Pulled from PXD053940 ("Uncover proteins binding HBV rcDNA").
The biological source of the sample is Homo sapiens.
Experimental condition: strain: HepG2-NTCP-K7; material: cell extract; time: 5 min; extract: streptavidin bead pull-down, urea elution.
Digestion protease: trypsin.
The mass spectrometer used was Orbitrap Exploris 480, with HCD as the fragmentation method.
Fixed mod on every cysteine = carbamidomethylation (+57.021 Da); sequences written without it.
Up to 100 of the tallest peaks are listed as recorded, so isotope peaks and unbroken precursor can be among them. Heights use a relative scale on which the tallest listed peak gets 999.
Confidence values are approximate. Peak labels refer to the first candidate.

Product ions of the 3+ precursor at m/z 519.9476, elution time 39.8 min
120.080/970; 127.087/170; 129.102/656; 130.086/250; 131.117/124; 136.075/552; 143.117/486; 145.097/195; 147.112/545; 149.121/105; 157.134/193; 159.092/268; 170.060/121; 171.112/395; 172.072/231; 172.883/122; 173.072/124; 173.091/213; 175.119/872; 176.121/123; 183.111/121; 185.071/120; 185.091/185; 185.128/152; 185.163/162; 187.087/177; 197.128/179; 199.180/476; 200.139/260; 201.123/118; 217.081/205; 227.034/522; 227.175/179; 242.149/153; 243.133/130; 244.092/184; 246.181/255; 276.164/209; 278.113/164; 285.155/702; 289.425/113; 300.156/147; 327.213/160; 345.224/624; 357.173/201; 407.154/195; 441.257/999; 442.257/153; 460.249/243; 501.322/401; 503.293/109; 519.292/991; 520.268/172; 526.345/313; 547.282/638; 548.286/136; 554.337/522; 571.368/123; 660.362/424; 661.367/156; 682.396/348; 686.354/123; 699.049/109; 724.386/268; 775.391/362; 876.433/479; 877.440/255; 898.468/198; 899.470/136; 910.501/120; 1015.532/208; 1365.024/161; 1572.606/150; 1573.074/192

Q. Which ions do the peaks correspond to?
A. 175.119 y1+ +R, 345.224 y3+ +GL, 460.249 y4+ +D, 547.282 y5+ +S, 660.362 y6+ +L, 775.391 y7+ +D, 876.433 y8+ +T, 327.213 b3+ +RIG, 441.257 b4+ +N, 554.337 b5+ +L, 682.396 b6+ +Q, 898.468 b8+ +TD, 127.087 b2-NH3++, 526.345 a5+, 285.155 int(IGN), 176.121 y1+ iso1, 442.257 b4+ iso1, 548.286 y5+ iso1, 661.367 y6+ iso1, 877.440 y8+ iso1, 899.470 b8+ iso1

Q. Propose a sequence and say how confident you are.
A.
- RIGNLQTDLSDGLR, confident, 99%

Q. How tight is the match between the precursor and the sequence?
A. By calculation the m/z is 519.9496, which means an error of -3.9 ppm.